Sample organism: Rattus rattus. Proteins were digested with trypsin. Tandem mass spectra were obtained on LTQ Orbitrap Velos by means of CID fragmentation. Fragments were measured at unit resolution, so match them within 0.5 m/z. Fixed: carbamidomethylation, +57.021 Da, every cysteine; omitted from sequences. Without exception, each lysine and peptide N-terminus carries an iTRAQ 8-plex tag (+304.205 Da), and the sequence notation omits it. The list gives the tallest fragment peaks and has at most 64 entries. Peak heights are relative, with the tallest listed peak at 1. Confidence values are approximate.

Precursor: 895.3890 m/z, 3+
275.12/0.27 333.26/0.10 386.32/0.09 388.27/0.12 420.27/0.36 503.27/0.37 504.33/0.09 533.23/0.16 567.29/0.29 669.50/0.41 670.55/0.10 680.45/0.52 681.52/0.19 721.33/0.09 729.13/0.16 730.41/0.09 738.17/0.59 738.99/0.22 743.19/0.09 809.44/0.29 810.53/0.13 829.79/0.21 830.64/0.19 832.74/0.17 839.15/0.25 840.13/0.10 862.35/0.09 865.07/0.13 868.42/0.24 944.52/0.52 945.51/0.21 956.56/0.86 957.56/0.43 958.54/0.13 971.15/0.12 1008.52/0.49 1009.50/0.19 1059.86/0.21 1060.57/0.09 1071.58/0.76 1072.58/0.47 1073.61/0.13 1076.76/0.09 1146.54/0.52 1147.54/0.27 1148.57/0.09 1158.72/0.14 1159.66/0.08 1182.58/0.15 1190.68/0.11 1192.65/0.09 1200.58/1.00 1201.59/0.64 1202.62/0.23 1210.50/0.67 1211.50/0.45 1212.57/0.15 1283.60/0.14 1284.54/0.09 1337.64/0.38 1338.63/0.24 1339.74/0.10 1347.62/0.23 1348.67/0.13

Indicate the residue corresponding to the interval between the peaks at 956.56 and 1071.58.
With a residue mass of 115.03, aspartate (D) matches the gap of 115.02.

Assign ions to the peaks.
333.26  y(3)
420.27  y(4)
533.23  y(5)
680.45  y(6)
809.44  y(7)
956.56  y(8)
1071.58  y(9)
1200.58  y(10)
1337.64  y(11)
669.50  y(11)++
738.17  y(12)++
839.15  y(14)++
1059.86  y(17)++
567.29  b(2)
730.41  b(3)
1008.52  b(5)
1210.50  b(7)
1347.62  b(8)
743.19  b(9)++
865.07  b(11)++
1076.76  b(14)++
1182.58  a(7) or y(10)-H2O
681.52  y(6) M+1
810.53  y(7) M+1
957.56  y(8) M+1
1009.50  b(5) M+1
1072.58  y(9) M+1
1201.59  y(10) M+1
1211.50  b(7) M+1
1338.63  y(11) M+1
1348.67  b(8) M+1

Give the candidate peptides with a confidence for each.
M(ox)DYYDSDHHEDFEFISGTR
How sure: confident, 99%
Alternatives: none in contention

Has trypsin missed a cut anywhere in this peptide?
It has none.

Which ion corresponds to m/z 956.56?
The ion y(8) gives the peak at m/z 956.56; it corresponds to the last 8 residues (FEFISGTR), charge 1+.

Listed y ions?
y3, y4, y5, y6, y7, y8, y9, y10, y11, y12, y14 and y17.